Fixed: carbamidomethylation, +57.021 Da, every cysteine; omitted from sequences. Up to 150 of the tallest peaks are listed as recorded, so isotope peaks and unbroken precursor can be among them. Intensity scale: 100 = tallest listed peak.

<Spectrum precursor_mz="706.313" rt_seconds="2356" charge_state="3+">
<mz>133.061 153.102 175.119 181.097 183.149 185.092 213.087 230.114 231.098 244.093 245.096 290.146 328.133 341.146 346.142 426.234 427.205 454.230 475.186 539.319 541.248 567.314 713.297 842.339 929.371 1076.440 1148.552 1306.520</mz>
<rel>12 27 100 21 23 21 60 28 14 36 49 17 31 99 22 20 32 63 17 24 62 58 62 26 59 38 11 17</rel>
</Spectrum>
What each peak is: 175.119 = y1+ +R; 290.146 = y2+ +D; 427.205 = y3+ +H; 541.248 = y4+ +N; 713.297 = y6+ +GD; 842.339 = y7+ +E; 929.371 = y8+ +S; 1076.440 = y9+ +F; 1306.520 = y11+ +TE; 454.230 = b4+; 567.314 = b5+ +L; 183.149 = a2+; 426.234 = a4+; 539.319 = a5+; 185.092 = int(PD-CO); 213.087 = int(PD); 231.098 = int(TE); 244.093 = int(DQ); 245.096 = int(PM[Oxidation]); 328.133 = int(PM[Oxidation]T-H2O); 341.146 = int(PDQ); 346.142 = int(PM[Oxidation]T); 475.186 = int(PM[Oxidation]TE)
Rank 1: LPDQLPM[Oxidation]TEFSEGDNHDR - almost certain
Mods: oxidation on M7; Theoretical neutral mass: 2115.9167 Da; Bonds covered: 11 of 17; Protein match: Clusterin (CLU, Q29482); Species: Equus caballus; Precursor neutral mass: 2115.917 Da

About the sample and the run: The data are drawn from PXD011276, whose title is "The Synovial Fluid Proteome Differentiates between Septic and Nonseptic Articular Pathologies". The sample comes from Equus caballus. Experimental condition: material: synovial fluid; health: healthy; collection: post mortem, abattoir; extract: ProteoMiner low-abundance protein enrichment, on-bead tryptic digest. Proteolytic enzyme: trypsin. The measurements were made on Q Exactive.